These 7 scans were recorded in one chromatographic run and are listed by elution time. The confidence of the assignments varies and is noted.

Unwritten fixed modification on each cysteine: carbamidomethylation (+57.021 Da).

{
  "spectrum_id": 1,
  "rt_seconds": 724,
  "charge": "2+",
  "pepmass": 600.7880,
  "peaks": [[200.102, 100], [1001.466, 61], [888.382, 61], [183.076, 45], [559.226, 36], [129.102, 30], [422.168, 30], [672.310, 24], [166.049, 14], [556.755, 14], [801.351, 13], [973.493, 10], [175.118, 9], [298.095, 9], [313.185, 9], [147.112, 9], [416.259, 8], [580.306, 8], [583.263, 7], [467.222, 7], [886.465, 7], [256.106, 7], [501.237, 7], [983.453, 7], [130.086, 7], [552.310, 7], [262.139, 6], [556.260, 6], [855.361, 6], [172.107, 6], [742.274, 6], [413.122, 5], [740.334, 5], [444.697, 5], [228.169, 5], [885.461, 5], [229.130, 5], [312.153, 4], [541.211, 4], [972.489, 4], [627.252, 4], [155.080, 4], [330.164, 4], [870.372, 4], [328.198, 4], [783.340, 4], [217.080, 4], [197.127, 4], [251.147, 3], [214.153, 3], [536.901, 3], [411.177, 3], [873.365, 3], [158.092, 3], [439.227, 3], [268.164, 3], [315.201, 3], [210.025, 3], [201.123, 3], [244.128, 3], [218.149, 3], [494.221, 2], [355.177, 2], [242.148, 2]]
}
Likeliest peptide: AQLSELHCDK
ID confidence: almost certain, 99%
Peak annotations: 200.102 [b2], 1001.466 [y8], 888.382 [y7], 183.076 [b2-NH3], 559.226 [y4], 129.102 [y1-H2O], 422.168 [y3], 672.310 [y5], 556.755 [y9-NH3^2], 801.351 [y6], 298.095 [internal HC], 313.185 [b3], 147.112 [y1], 467.222 [internal SELH], 501.237 [y8^2], 983.453 [y8-H2O], 130.086 [y1-NH3], 262.139 [y2], 556.260 [y9-H2O^2], 172.107 [a2], 413.122 [internal HCD], 444.697 [y7^2], 312.153 [internal LSE-H2O], 541.211 [y4-H2O], 330.164 [internal LSE], 870.372 [y7-H2O], 783.340 [y6-H2O], 217.080 [internal SE], 251.147 [internal LH], 214.153 [internal QL-CO], 411.177 [internal LHC], 201.123 [internal LS], 244.128 [y2-H2O], 242.148 [internal QL]

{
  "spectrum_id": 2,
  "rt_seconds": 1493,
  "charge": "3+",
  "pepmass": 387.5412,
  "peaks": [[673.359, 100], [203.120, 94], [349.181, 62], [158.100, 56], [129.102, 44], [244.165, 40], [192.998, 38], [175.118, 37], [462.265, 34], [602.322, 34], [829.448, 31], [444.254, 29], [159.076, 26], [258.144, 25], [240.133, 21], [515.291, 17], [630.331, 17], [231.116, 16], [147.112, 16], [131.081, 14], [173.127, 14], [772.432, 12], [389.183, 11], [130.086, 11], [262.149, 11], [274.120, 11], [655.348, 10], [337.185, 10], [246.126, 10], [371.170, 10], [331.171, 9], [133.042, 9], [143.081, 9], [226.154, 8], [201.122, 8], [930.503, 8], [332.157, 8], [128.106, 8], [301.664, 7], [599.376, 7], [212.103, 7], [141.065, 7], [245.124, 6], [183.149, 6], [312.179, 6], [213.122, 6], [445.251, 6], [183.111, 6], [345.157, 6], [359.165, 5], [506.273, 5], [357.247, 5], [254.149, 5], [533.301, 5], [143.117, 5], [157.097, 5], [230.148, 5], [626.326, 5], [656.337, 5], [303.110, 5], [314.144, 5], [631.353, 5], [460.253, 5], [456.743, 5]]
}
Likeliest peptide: MVTGVAS(-h2o)ALSSR
ID confidence: more likely than not, 80%
Peak annotations: 673.359 [y7], 203.120 [a2], 349.181 [y3], 129.102 [internal GV-CO], 175.118 [y1], 462.265 [y4], 602.322 [y6], 829.448 [y9], 444.254 [y4-H2O], 159.076 [internal TG], 258.144 [internal VTG], 240.133 [internal VAS(-h2o)], 515.291 [y11^2], 231.116 [b2], 131.081 [internal TG-CO], 173.127 [internal VT-CO], 772.432 [y8], 389.183 [b4], 262.149 [y2], 655.348 [y7-H2O], 337.185 [y7^2], 371.170 [b4-H2O], 331.171 [y3-H2O], 201.122 [internal VT], 930.503 [y10], 332.157 [y3-NH3], 301.664 [y6^2], 212.103 [internal AS(-h2o)A], 141.065 [internal AS(-h2o)], 245.124 [y2-NH3], 183.111 [internal VT-H2O], 254.149 [internal S(-h2o)AL], 533.301 [y5], 157.097 [internal GV], 656.337 [y7-NH3], 456.743 [y10-H2O^2]

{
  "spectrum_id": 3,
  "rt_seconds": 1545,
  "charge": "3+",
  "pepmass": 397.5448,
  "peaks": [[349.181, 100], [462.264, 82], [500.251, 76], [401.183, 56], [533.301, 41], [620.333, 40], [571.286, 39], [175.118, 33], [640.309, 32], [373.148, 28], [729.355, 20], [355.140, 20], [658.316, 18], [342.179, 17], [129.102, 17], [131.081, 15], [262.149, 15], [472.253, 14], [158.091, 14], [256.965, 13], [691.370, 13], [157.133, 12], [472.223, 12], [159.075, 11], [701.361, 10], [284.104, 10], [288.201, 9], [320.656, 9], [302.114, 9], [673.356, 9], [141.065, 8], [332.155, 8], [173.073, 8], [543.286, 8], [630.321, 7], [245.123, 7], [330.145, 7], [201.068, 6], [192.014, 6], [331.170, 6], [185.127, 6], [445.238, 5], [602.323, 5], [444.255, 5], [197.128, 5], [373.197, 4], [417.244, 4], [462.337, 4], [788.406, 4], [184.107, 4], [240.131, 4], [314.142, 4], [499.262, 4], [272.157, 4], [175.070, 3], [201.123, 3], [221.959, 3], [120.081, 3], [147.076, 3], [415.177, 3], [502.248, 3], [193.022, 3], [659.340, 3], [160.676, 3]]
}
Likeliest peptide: M(ox)VT(-h2o)AVASALSSR
ID confidence: highly likely, 85%
Peak annotations: 349.181 [y3], 462.264 [y4], 500.251 [b5], 401.183 [b4], 533.301 [y5], 620.333 [y6], 571.286 [b6], 175.118 [y1], 640.309 [b7-H2O], 729.355 [b8], 658.316 [b7], 131.081 [internal AS-CO], 262.149 [y2], 472.253 [a5], 158.091 [y1-NH3], 691.370 [y7], 157.133 [internal AL-CO], 159.075 [internal AS], 701.361 [a8], 673.356 [y7-H2O], 141.065 [internal AS-H2O], 332.155 [y3-NH3], 630.321 [a7], 245.123 [y2-NH3], 330.145 [b3], 331.170 [y3-H2O], 185.127 [internal AL], 445.238 [y4-NH3], 602.323 [y6-H2O], 444.255 [y4-H2O], 272.157 [internal SAL], 175.070 [internal SS], 201.123 [internal LS], 147.076 [internal SS-CO]

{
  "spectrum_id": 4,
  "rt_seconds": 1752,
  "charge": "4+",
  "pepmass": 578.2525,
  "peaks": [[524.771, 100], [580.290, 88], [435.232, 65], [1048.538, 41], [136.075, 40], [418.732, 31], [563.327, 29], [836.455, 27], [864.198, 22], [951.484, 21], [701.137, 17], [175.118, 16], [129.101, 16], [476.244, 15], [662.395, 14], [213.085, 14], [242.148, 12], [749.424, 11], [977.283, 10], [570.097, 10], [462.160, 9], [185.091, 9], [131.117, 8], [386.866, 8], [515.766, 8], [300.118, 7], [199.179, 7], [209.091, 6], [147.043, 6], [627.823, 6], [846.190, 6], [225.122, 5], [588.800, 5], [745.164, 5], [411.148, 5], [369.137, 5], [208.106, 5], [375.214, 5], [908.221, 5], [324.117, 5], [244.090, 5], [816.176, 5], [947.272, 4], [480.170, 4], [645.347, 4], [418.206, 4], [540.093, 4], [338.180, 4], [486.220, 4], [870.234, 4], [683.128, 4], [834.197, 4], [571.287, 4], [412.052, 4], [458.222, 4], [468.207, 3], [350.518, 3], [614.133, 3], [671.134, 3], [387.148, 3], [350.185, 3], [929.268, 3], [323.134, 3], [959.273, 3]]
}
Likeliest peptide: GGETSEMYLIQPDSSVKPYR with an iron(III) ion in place of three protons (+52.911 Da) (unlocalised)
ID confidence: highly likely, 90%
Peak annotations: 524.771 [y9^2], 580.290 [y10-NH3^2], 435.232 [y3], 1048.538 [y9], 136.075 [immonium Y], 418.732 [y7^2], 563.327 [y4], 836.455 [y7], 951.484 [y8], 175.118 [y1], 476.244 [y8^2], 662.395 [y5], 213.085 [internal PD], 242.148 [internal IQ], 749.424 [y6], 185.091 [internal PD-CO], 515.766 [y9-H2O^2], 300.118 [internal PDS], 588.800 [y10^2], 745.164 [b7], 375.214 [y6^2], 908.221 [b8], 244.090 [b3], 645.347 [y11^2], 418.206 [y3-NH3], 338.180 [y2], 486.220 [internal PDSSV], 350.518 [y9^3 13C], 387.148 [internal PDSS], 350.185 [y9^3]

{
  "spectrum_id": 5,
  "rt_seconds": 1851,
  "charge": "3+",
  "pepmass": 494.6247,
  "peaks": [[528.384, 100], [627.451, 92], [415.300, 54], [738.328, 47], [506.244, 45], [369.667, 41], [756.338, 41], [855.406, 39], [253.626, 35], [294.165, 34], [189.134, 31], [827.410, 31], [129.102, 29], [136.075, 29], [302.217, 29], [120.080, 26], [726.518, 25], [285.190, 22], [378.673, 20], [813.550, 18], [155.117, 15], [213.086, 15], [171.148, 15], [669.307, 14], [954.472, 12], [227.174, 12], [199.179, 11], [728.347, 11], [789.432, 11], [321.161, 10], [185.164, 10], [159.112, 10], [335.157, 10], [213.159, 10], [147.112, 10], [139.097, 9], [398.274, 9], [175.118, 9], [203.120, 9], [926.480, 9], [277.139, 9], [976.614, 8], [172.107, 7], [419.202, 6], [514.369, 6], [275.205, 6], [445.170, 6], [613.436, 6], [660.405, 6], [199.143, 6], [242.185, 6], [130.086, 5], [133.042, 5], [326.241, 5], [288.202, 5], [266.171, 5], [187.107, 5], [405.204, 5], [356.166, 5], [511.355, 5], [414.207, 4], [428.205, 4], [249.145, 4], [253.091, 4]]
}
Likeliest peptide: RHPDYSVVLLLR(me)
ID confidence: highly likely, 90%
Peak annotations: 528.384 [y4], 627.451 [y5], 415.300 [y3], 738.328 [b6-H2O], 506.244 [b4], 369.667 [b6-H2O^2], 756.338 [b6], 855.406 [b7], 253.626 [b4^2], 294.165 [b2], 189.134 [y1], 827.410 [a7], 136.075 [immonium Y], 302.217 [y2], 726.518 [y6], 285.190 [y2-NH3], 378.673 [b6^2], 813.550 [y7], 213.086 [internal PD], 171.148 [internal VV-CO], 669.307 [b5], 954.472 [b8], 227.174 [internal LL], 199.179 [internal LL-CO], 728.347 [a6], 185.164 [internal VL-CO], 335.157 [b5^2], 213.159 [internal VL], 398.274 [y3-NH3], 926.480 [a8], 277.139 [b2-NH3], 976.614 [y8], 172.107 [y1-NH3], 419.202 [b7-H2O^2], 199.143 [internal VV], 326.241 [internal VLL], 266.171 [a2], 187.107 [b3-H2O^2], 511.355 [y4-NH3], 428.205 [b7^2]

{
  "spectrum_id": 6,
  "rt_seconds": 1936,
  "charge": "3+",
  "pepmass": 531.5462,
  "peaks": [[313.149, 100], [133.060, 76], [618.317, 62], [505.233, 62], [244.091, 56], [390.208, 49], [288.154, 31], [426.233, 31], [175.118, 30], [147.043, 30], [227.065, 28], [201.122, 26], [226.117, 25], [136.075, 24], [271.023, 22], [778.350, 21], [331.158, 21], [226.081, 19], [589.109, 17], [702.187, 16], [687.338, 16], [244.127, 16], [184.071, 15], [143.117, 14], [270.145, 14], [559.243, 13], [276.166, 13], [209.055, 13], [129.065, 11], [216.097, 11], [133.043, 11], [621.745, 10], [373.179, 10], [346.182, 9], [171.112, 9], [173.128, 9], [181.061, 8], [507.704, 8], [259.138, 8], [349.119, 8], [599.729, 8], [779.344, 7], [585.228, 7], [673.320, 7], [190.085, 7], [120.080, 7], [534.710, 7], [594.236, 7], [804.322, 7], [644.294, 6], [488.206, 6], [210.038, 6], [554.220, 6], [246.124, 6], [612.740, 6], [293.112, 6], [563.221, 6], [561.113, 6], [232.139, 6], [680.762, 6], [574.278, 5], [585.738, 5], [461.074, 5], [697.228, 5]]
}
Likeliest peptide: DQYELLCLDNTR, carrying an iron(III) ion in place of three protons (+52.911 Da) at an undetermined site
ID confidence: highly likely, 90%
Peak annotations: 618.317 [y5], 505.233 [y4], 244.091 [b2], 390.208 [y3], 175.118 [y1], 227.065 [b2-NH3], 136.075 [immonium Y], 778.350 [y6], 226.081 [b2-H2O], 589.109 [b4], 702.187 [b5], 276.166 [y2], 216.097 [a2], 133.043 [immonium C(cam)], 373.179 [y3-NH3], 259.138 [y2-NH3], 585.228 [y9-NH3^2], 488.206 [y4-NH3], 561.113 [a4]

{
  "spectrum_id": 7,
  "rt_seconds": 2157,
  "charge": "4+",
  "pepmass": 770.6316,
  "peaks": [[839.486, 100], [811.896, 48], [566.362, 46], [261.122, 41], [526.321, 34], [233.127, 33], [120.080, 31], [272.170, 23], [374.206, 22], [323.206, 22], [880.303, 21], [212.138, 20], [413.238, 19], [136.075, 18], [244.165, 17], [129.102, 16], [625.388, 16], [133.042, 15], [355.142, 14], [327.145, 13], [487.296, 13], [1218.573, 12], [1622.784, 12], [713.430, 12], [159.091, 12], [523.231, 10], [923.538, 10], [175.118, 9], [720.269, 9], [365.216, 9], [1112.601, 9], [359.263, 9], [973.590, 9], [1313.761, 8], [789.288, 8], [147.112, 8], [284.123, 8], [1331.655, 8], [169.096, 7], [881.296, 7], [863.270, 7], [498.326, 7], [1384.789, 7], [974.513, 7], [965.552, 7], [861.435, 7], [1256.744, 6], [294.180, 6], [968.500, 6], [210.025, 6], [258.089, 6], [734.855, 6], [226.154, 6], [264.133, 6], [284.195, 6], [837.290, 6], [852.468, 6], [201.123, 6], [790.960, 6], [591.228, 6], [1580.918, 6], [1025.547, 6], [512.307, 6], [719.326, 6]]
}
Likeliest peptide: K(carb)CCVECPPCPAPPVAGPSVFLFPPKPK
ID confidence: about even, 55%
Lower-ranked matches: (carb)-KCCVECPPCPAPPVAGPSVFLFPPKPK - less likely, 25%
Peak annotations, assuming the first: 839.486 [y16^2], 566.362 [y5], 120.080 [immonium F], 323.206 [internal PPK], 880.303 [b6], 244.165 [y2], 129.102 [y1-H2O], 133.042 [immonium C(cam)], 355.142 [internal CPP], 487.296 [y8^2], 713.430 [y6], 523.231 [internal PPCPA], 923.538 [y18^2], 720.269 [b5], 365.216 [internal APPV], 973.590 [y8], 1313.761 [y12], 147.112 [y1], 863.270 [b6-NH3], 1384.789 [y13], 1256.744 [y11], 294.180 [internal PPV], 226.154 [y2-H2O], 790.960 [y15^2], 591.228 [b4], 1580.918 [y15]

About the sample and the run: The sample was taken from Homo sapiens. Conditions of this sample: material: cord blood serum; clinical group: HLA-conferred type 1 diabetes risk; time: birth. The protease used was trypsin. Spectra from Q Exactive HF, fragmentation method HCD.